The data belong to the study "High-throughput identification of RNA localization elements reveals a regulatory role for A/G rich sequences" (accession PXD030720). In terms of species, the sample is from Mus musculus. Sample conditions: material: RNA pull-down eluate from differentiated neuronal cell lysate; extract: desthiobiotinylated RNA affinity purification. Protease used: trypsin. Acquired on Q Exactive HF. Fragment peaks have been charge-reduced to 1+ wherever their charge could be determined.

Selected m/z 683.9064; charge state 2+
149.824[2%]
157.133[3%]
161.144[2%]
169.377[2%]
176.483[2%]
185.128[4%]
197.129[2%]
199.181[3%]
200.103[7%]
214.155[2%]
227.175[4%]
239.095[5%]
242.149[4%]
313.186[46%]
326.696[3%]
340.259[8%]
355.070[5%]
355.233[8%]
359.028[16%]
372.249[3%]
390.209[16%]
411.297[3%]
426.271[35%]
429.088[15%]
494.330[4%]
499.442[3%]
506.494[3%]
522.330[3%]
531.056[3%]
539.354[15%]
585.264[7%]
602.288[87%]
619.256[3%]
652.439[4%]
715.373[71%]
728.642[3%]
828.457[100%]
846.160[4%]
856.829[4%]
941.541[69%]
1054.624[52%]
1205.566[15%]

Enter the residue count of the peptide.
A total of 12 residues.

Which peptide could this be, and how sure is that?
IAQLLLLPDNTR [near certain]

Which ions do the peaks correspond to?
* 828.457 = y(7)
* 602.288 = y(5)
* 715.373 = y(6)
* 941.541 = y(8)
* 1054.624 = y(9)
* 313.186 = b(3)
* 426.271 = b(4)
* 390.209 = y(3)
* 539.354 = b(5)
* 355.233 = int(QLL)
* 340.259 = int(LLL)
* 200.103 = int(AQ)
* 585.264 = y(5)-NH3
* 652.439 = b(6)
* 242.149 = int(QL)
* 227.175 = int(LL)
* 185.128 = b(2)
* 522.330 = b(5)-NH3
* 199.181 = int(LL-CO)
* 157.133 = a(2)
* 214.155 = int(QL-CO)

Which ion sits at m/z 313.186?
m/z 313.186 is b(3): the first 3 residues (IAQ), charge 1+.

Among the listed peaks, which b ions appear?
b2, b3, b4, b5 and b6.

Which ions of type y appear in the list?
y3, y5, y6, y7, y8 and y9.